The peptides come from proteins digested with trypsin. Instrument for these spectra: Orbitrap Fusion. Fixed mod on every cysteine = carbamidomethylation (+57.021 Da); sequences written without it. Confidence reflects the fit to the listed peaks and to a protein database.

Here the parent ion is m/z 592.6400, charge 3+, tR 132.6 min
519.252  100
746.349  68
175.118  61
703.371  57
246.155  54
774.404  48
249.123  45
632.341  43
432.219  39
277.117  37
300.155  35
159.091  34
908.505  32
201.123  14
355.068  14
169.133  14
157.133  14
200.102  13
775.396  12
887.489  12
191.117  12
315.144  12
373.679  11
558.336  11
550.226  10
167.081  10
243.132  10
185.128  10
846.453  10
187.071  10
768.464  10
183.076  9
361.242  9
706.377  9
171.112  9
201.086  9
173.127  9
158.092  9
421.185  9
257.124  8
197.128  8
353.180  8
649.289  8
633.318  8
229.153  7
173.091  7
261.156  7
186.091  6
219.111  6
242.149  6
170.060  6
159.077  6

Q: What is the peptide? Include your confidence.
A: ADIFWQQIAALSGEAR 0.99

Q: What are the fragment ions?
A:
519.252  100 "y5"
746.349  68 "unknown"
175.118  61 "y1"
703.371  57 "y7"
246.155  54 "y2"
774.404  48 "y8"
249.123  45 "unknown"
632.341  43 "y6"
432.219  39 "y4"
277.117  37 "unknown"
300.155  35 "b3"
159.091  34 "imm. W"
908.505  32 "unknown"
201.123  14 "int(LS)"
355.068  14 "unknown"
169.133  14 "unknown"
157.133  14 "int(IA-CO)"
200.102  13 "unknown"
775.396  12 "unknown"
887.489  12 "y9"
191.117  12 "unknown"
315.144  12 "int(WQ)"
373.679  11 "unknown"
558.336  11 "unknown"
550.226  10 "unknown"
167.081  10 "unknown"
243.132  10 "unknown"
185.128  10 "int(IA)"
846.453  10 "unknown"
187.071  10 "b2"
768.464  10 "unknown"
183.076  9 "int(EA-H2O)"
361.242  9 "unknown"
706.377  9 "unknown"
171.112  9 "unknown"
201.086  9 "int(EA)"
173.127  9 "int(LS-CO)"
158.092  9 "y1-NH3"
421.185  9 "unknown"
257.124  8 "int(QQ)"
197.128  8 "unknown"
353.180  8 "unknown"
649.289  8 "unknown"
633.318  8 "unknown"
229.153  7 "unknown"
173.091  7 "int(EA-CO)"
261.156  7 "unknown"
186.091  6 "unknown"
219.111  6 "unknown"
242.149  6 "int(QI)"
170.060  6 "unknown"
159.077  6 "a2"

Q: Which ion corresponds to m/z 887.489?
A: Ion y9 is the peak at m/z 887.489: the last 9 residues (IAALSGEAR), charge 1+.

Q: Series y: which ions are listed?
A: y1, y2, y4, y5, y6, y7, y8 and y9.

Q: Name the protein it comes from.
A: Maspardin (SPO3831, Q5LLU0, Ruegeria pomeroyi), residues 51 to 66.

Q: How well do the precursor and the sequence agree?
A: m/z (calc) = 592.6407; error = -1.2 ppm.